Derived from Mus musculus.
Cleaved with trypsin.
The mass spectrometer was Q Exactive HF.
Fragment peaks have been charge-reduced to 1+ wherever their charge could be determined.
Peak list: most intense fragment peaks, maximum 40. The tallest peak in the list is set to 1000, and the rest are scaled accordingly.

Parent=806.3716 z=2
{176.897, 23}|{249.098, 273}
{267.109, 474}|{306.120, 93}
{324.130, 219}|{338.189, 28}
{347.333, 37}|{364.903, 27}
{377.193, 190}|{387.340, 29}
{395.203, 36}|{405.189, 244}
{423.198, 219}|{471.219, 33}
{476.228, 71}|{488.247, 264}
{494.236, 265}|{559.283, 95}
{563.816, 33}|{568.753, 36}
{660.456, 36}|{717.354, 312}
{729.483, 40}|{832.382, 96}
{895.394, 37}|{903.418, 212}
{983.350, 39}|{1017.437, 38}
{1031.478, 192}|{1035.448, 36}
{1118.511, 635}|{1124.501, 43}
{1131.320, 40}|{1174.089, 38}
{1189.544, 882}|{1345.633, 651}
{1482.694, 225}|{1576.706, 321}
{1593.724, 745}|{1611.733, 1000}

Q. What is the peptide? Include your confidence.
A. EHGVASQADSAAPSER
Reliability: confident

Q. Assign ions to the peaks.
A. 249.098 = b2-H2O, 267.109 = b2, 306.120 = b3-H2O, 324.130 = b3, 395.203 = a4, 405.189 = b4-H2O, 423.198 = b4, 471.219 = y4-NH3, 476.228 = b5-H2O, 488.247 = y4, 494.236 = b5, 559.283 = y5, 717.354 = y7, 832.382 = y8, 895.394 = b9, 903.418 = y9, 1031.478 = y10, 1035.448 = b11-H2O, 1118.511 = y11, 1124.501 = b12, 1189.544 = y12, 1345.633 = y14, 1482.694 = y15, 1611.733 = precursor

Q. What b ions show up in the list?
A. b2, b3, b4, b5, b9 and b12.

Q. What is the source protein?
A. DnaJ homolog subfamily C member 2 (Dnajc2, P54103), residues 528 to 543.

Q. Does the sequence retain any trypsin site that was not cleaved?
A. No.

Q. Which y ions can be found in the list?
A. y4, y5, y7, y8, y9, y10, y11, y12, y14 and y15.